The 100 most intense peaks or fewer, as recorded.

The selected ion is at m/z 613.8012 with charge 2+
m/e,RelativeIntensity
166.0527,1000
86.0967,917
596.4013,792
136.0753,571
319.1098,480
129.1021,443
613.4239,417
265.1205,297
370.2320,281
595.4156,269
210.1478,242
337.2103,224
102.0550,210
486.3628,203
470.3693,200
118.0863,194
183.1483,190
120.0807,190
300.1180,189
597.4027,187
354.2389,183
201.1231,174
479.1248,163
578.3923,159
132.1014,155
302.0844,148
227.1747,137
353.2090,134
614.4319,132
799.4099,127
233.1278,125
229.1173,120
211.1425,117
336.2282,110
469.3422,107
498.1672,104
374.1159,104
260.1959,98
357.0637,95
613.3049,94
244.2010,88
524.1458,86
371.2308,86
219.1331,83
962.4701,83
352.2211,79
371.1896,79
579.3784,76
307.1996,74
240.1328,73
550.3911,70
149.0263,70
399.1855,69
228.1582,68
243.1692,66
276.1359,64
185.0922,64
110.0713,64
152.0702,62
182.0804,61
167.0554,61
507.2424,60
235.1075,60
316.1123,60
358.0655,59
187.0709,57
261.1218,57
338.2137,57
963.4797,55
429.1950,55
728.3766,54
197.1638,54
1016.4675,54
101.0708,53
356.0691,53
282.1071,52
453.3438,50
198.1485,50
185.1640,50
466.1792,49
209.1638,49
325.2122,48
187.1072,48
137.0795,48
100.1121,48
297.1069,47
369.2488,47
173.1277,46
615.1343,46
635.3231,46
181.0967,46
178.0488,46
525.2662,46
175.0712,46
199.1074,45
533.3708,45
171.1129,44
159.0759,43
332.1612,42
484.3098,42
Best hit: KEILDEAYVM(ox)
ID confidence: 0.99
Mods: oxidation on M10
Precursor mass error: -1.8 ppm
Intensity explained: 29%
Backbone bonds with an ion: 6 of 9
Precursor neutral mass: 1225.588 Da
What each peak is: y1 (166.0527), immonium L/I (86.0967), immonium Y (136.0753), y2 (265.1205), immonium E (102.0550), y2-CH4SO (201.1231), b7 (799.4099), b3 (371.2308), b8 (962.4701), b2-H2O (240.1328), y1 13C (167.0554), int. DEA (316.1123), b8 13C (963.4797), int. LDEA (429.1950), b6 (728.3766), immonium Y 13C (137.0795), b4 (484.3098)

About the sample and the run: Sampled organism(s): Homo sapiens. Conditions of this sample: material: kidney tumour tissue; clinical group: renal cell carcinoma; extract: HLA class I immunopeptides (W6/32 immunoprecipitation); fraction: 4. Undigested sample; no protease applied. Data acquired on Q Exactive HF.